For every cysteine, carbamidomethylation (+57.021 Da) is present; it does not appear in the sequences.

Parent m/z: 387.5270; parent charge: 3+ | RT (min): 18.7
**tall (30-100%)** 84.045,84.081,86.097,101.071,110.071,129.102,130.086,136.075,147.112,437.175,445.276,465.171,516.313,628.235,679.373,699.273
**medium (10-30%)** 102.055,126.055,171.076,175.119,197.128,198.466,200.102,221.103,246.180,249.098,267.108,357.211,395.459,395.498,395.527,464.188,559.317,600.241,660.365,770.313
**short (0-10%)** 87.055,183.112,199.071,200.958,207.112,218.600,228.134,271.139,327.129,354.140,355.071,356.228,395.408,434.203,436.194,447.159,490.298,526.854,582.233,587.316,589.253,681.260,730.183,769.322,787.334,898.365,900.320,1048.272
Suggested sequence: QSEHYAAQVK (99%)
Theoretical neutral mass: 1159.5622 Da; Precursor error: -2.6 ppm; Explained intensity: 73%; Backbone bonds with an ion: 6 of 9; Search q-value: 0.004; From protein: Kinesin heavy chain (A0A3Q0KBF8); Measured neutral mass: 1159.559 Da; Order taken from the database: Q1-H4
Peak annotations: 147.112 (y_1); 246.180 (y_2); 445.276 (y_4); 516.313 (y_5); 679.373 (y_6); 787.334 (b_7); 129.102 (y_1-H2O); 130.086 (y_1-NH3); 356.228 (y_3-H2O); 357.211 (y_3-NH3); 199.071 (b_2-NH3); 327.129 (b_3-H2O); 464.188 (b_4-H2O); 465.171 (b_4-NH3); 628.235 (b_5-NH3); 699.273 (b_6-NH3); 769.322 (b_7-H2O); 770.313 (b_7-NH3); 898.365 (b_8-NH3); 101.071 (a_1); 200.102 (internal AQ); 228.134 (internal QV); 249.098 (internal EH-H2O); 267.108 (internal EH); 271.139 (internal AAQ); 354.140 (internal SEH); 434.203 (internal YAAQ); 84.045 (imm(E-H2O)); 84.081 (imm(K-NH3)); 102.055 (imm(E)); 110.071 (imm(H)); 136.075 (imm(Y))

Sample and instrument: The sample was sourced from Schistosoma mansoni. Sample details: material: esophageal fragment of adult worm; time: adult, 45 days after mouse infection. Proteolysis was carried out with trypsin. Recorded on Q Exactive HF.